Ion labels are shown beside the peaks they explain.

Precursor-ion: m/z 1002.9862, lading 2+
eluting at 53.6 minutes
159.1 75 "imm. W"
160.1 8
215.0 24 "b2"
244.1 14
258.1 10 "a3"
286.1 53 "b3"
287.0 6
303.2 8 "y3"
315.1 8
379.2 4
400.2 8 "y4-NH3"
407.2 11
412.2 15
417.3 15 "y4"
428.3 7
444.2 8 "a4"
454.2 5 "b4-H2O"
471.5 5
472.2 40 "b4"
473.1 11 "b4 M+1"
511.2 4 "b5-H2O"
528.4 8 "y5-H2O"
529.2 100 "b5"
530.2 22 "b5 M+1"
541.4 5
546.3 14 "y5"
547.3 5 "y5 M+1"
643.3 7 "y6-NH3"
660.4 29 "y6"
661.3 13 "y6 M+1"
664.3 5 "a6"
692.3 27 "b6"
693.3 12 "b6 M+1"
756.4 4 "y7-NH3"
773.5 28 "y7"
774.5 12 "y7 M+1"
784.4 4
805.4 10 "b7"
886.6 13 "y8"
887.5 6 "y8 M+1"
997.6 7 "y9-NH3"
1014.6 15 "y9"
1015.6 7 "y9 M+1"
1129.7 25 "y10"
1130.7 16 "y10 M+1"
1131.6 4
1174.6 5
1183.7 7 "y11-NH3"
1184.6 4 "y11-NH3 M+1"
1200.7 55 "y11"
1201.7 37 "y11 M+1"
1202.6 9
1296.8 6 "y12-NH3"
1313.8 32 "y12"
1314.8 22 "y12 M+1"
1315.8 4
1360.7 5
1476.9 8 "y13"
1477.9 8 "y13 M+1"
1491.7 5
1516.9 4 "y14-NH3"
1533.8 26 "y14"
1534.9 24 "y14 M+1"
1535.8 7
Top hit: [Formyl]-DAAWGYIADQILNENGVK
Match confidence: strong, 90%
Monoisotopic mass: 2003.9589 Da
Bonds covered: 14 of 17
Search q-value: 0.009
Source protein: Extracellular solute-binding protein family 1 (Ccel_2112, B8I424)
Location: 339-356
Organism: Ruminiclostridium cellulolyticum
Measured neutral mass: 2003.958 Da
Residues whose order the peaks leave open: D1-A2, G16-K18

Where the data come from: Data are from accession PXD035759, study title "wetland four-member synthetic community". Sample conditions: organism: Ruminiclostridium cellulolyticum + Desulfovibrio vulgaris + Methanospirillum hungatei + Methanosaeta concilii; strain: H10 + Hildenborough + JF-1 + GP6; material: cells (quad-culture cell pellet); medium: modified VM medium with 10 g/L cellulose. The peptides result from digestion with trypsin. Data were collected with HCD fragmentation on LTQ Orbitrap Elite. Fragments were measured at unit resolution, so match them within 0.5 m/z.